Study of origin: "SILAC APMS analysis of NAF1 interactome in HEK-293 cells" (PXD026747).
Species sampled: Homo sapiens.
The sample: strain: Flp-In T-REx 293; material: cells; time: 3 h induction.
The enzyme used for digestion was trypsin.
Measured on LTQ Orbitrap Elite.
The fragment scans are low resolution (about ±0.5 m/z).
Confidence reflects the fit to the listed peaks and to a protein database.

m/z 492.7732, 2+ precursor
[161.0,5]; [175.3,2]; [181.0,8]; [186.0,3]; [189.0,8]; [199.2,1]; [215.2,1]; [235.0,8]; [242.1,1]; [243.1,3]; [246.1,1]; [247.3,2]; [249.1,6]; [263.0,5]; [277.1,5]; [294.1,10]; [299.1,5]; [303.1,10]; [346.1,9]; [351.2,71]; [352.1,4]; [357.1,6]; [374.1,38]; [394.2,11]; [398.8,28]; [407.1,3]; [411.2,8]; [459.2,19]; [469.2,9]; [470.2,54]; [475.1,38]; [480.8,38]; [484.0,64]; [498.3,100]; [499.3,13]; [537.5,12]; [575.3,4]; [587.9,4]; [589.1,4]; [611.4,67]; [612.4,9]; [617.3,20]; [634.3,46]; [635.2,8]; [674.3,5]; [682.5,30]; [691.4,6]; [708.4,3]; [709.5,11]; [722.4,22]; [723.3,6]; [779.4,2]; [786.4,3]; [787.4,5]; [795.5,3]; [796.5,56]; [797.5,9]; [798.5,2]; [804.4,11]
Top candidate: GMNALFGLR[Label:13C(6)] (99%)
Modified residues: a heavy SILAC label on R9
Elemental formula: C37[13C]6H71N13O11S
Mass error: +0.0 ppm
Intensity explained: 72%
Cleavages seen: 7 of 8
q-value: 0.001
Organism: Homo sapiens
Neutral mass: 983.532 Da
Order taken from the database: G1-M2
Explained peaks: y1 = 181.0; b2 = 189.0; y2-NH3 = 277.1; y2 = 294.1; b3 = 303.1; a4 = 346.1; y3 = 351.2; y3 M+1 = 352.1; b4-NH3 = 357.1; b4 = 374.1; y7++ = 398.8; a5 = 459.2; b5-H2O = 469.2; parent-H2O++ = 484.0; y4 = 498.3; y4 M+1 = 499.3; y5 = 611.4; y5 M+1 = 612.4; b6-NH3 = 617.3; b6 = 634.3; b6 M+1 = 635.2; b7-NH3 = 674.3; y6 = 682.5; b7 = 691.4; y7-NH3 = 779.4; b8-H2O = 786.4; b8-NH3 = 787.4; y7 = 796.5; y7 M+1 = 797.5; b8 = 804.4